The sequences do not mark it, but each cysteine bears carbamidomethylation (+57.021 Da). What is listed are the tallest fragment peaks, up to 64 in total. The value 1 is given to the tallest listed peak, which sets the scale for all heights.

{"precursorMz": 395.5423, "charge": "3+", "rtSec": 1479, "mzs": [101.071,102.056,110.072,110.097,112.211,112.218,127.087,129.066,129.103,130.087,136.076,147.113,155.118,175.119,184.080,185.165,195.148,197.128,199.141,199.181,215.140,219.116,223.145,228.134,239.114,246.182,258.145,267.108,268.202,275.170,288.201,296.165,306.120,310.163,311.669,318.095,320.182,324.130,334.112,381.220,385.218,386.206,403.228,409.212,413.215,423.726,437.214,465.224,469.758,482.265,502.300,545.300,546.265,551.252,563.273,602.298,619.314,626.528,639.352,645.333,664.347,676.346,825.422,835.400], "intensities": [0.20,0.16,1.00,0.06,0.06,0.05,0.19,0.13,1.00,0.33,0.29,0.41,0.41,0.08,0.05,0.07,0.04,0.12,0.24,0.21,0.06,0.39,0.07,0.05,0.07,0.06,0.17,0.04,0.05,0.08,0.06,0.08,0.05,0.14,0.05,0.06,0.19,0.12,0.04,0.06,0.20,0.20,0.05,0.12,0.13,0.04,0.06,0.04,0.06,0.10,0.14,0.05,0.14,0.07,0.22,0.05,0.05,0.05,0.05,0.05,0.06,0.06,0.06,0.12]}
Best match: M[Oxidation]VLGEHVQQK
How sure: 99%
Next best: -
Mods: oxidation on M1
Molecular formula: C50H85N15O16S
Monoisotopic mass: 1183.6019 Da
Matched intensity: 58%
Cleavages seen: 7 of 9
Neutral mass: 1183.605 Da
Peak identities:
| m/z | ion |
|---|---|
| 147.113 | y1 |
| 275.170 | y2 |
| 403.228 | y3 |
| 502.300 | y4 |
| 639.352 | y5 |
| 320.182 | y5 2+ |
| 825.422 | y7 |
| 413.215 | y7 2+ |
| 469.758 | y8 2+ |
| 546.265 | b5 |
| 129.103 | y1-H2O |
| 130.087 | y1-NH3 |
| 258.145 | y2-NH3 |
| 385.218 | y3-H2O |
| 386.206 | y3-NH3 |
| 311.669 | y5-NH3 2+ |
| 482.265 | b5-CH4SO |
| 219.116 | a2 |
| 306.120 | int. GEH-H2O |
| 324.130 | int. GEH |
| 437.214 | int. LGEH |
| 101.071 | Q immonium |
| 102.056 | E immonium |
| 110.072 | H immonium |

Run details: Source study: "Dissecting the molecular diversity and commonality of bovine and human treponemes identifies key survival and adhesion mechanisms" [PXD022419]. Recorded for this sample: organism: Treponema pedis; material: cell pellet. Protease: trypsin. The experiment used Q Exactive as its mass spectrometer.